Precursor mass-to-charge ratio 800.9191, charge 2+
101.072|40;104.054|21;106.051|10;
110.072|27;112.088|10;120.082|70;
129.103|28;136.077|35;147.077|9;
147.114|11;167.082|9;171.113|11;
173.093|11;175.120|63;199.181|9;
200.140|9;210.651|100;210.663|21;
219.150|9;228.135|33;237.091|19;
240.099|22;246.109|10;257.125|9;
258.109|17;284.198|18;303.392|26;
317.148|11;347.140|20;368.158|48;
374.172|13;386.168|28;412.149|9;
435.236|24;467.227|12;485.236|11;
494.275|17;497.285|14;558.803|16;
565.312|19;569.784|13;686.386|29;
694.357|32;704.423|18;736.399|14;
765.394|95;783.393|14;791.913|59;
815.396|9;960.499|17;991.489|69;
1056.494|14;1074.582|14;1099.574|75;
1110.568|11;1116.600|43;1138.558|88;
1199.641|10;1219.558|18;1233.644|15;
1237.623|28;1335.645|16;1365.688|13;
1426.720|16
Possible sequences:
1. EQQVPWELRPYR (0.99)
Calculated monoisotopic mass: 1599.8158 Da
Explained intensity: 34%
Bonds covered: 7 of 11
Peptide ends: one end was not made by the enzyme
Residues whose order the peaks leave open: P5-E7, L8-R9, P10-Y11
Matched peaks: y1+ 175.120, y3+ 435.236, y5+ 704.423, y8+ 1116.600, y8++ 558.803, y11++ 736.399, b2+ 258.109, b3+ 386.168, b4+ 485.236, b11+ 1426.720, y8-NH3+ 1099.574, b2-H2O+ 240.099, b3-H2O+ 368.158, b4-H2O+ 467.227, precursor-H2O++ 791.913, imm. Q 101.072, imm. R-NH3 112.088, imm. Y 136.077

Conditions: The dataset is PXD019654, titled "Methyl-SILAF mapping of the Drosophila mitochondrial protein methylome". The sample comes from Drosophila melanogaster. The proteins were cleaved with trypsin. The method of fragmentation was HCD.